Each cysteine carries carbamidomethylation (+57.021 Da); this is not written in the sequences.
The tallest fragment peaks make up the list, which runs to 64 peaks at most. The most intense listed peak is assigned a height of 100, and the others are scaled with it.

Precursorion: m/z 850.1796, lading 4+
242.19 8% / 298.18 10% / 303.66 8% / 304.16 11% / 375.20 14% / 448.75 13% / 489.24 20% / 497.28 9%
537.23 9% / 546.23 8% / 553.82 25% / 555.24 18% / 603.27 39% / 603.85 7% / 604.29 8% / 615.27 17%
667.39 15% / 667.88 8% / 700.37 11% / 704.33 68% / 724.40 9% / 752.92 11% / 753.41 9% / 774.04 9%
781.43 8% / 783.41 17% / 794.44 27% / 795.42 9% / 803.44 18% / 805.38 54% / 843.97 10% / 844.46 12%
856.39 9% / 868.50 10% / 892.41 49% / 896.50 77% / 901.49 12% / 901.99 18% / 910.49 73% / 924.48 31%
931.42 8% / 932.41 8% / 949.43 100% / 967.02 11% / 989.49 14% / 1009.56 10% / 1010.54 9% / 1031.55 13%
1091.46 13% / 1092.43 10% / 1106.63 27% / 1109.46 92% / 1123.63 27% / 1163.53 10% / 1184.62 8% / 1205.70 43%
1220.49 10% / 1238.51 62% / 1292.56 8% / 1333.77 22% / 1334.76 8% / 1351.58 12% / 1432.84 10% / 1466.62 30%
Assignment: NIPVTSQNRIPLVQNGTVDIECGSTTNNAER 99%
Theoretical neutral mass: 3396.6692 Da
Precursor mass error: +5.9 ppm
Matched intensity: 50%
Observed mass: 3396.689 Da
Identified fragments:
y2	304.16
y3	375.20
y4	489.24
y6	704.33
y7	805.38
y8	892.41
y9	949.43
y10	1109.46
y10(2+)	555.24
y11	1238.51
y12	1351.58
y13	1466.62
b9	1010.54
b10	1123.63
b12	1333.77
b12(2+)	667.39
b13	1432.84
y9-H2O	931.42
y9-NH3	932.41
y10-H2O	1091.46
y10-NH3	1092.43
y10-H2O(2+)	546.23
y11-H2O	1220.49
int(PVT)	298.18

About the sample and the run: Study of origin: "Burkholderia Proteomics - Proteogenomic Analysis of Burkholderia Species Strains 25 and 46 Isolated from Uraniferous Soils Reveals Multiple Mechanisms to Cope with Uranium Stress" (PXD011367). Taxonomy: Burkholderia sp. H5.7(2011). The sample: strain: SRS-46; genome: SAMN08567954; material: cells; treatment: untreated (no uranium); dose: 0 µM uranium; time: 1 day; medium: 4 M medium with 0.04% yeast extract. The digest was prepared with trypsin. MS used: Q Exactive.